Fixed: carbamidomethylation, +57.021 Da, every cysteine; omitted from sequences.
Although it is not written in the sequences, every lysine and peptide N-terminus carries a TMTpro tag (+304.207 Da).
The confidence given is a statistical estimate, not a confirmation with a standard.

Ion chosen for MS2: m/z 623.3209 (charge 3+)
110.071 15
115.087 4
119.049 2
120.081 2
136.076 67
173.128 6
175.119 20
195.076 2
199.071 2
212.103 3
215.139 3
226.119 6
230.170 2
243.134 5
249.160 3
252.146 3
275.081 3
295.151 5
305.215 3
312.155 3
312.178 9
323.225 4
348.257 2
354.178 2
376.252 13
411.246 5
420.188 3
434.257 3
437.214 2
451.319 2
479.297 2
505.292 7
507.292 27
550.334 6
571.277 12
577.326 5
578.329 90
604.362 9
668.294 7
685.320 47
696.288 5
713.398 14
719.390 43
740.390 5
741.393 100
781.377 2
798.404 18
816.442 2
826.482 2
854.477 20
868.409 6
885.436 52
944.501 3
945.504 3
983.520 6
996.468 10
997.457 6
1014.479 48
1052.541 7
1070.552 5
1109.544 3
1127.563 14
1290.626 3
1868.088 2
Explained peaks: b4 at 741.393; b3 at 578.329; immonium Y at 136.076; y7 at 885.436; y8 at 1014.479; y5 at 685.320; b2 at 507.292; b5 at 854.477; y1 at 175.119; y6 at 798.404; immonium H at 110.071; a4 at 713.398; y9 at 1127.563; b1 at 376.252; y4 at 571.277; y8-18 at 996.468; y2 at 312.178; y5-17 at 668.294; b7-18 at 1052.541; y8-17 at 997.457; b6 at 983.520; a3 at 550.334; y7-17 at 868.409; b7 at 1070.552; y2-17 at 295.151; y3 at 411.246; internal LE at 243.134; y9-18 at 1109.544; y10 at 1290.626; whole tag at 305.215; internal LE-28 at 215.139; internal NC at 275.081; a1 at 348.257; y6-17 at 781.377; a2 at 479.297; a5 at 826.482
Putative peptide: AMAYLESINCVHR
Posterior probability: 0.99
Other possibilities: none
Molecular formula: C74[13C]7H131N21[15N]2O23S2
Precursor error: +0.2 ppm
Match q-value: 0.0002
From protein: Protein-tyrosine kinase 2-beta (Ptk2b, P70600)
Organism: Rattus norvegicus
Precursor neutral mass: 1866.941 Da
Order not shown by the fragments: none

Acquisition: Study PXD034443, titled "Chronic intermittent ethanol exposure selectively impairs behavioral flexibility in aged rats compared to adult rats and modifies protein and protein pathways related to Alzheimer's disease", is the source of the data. Material from Rattus norvegicus was analysed. Protease used: trypsin. Measured on Q Exactive HF.